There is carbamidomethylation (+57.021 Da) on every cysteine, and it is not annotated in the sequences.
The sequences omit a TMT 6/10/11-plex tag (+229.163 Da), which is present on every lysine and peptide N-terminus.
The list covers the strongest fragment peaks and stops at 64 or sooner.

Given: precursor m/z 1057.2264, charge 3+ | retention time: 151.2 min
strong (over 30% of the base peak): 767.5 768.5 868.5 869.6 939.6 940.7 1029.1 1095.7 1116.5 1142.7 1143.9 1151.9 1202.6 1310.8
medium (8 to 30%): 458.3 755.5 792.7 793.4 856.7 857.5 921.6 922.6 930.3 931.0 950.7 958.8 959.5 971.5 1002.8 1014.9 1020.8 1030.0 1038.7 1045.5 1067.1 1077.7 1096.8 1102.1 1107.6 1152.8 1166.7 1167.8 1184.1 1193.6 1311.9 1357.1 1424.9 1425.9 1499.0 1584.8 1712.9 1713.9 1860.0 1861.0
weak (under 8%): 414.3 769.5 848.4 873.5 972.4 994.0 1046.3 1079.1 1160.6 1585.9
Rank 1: AINNLTDGNPANCGAFGSAGVATPLVGLLR - almost certain, 99%
Theoretical neutral mass: 3168.6553 Da
Error: +0.7 ppm
Matched intensity: 79%
Protein: Uncharacterized protein (PAPYR_9225, A0ABQ8UDK3)
Protein's organism: Paratrimastix pyriformis
Precursor neutral mass: 3168.657 Da
Fragment matches:
b2	414.3
y4	458.3
b5	755.5
y7	767.5
y7 13C	768.5
y17++	793.4
b6 or b15++	856.7
y8	868.5
y8 13C	869.6
y18++	873.5
b16++ or y19++	930.3
y9	939.6
y9 13C	940.7
b17++	958.8
b7	971.5
b7 13C	972.4
b18++	1002.8
y21++	1014.9
y10-H2O	1020.8
b19-H2O++	1029.1
y10	1038.7
y11-H2O	1077.7
y11	1095.7
y11 13C	1096.8
b21++	1116.5
b9 or b22-H2O++	1142.7
b22++	1151.9
y12	1166.7
y12 13C	1167.8
b23++	1202.6
y14	1310.8
y14 13C	1311.9
b26++	1357.1
b12	1424.9
b12 13C	1425.9
b13	1584.8
b15	1712.9
b15 13C	1713.9
y19 or b16	1860.0

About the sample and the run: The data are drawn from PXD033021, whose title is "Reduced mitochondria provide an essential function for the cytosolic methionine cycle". The sample is from Paratrimastix pyriformis. Cleavage enzyme: trypsin. Spectra were recorded on Orbitrap Fusion using CID fragmentation. Fragment tolerance: 0.5 m/z.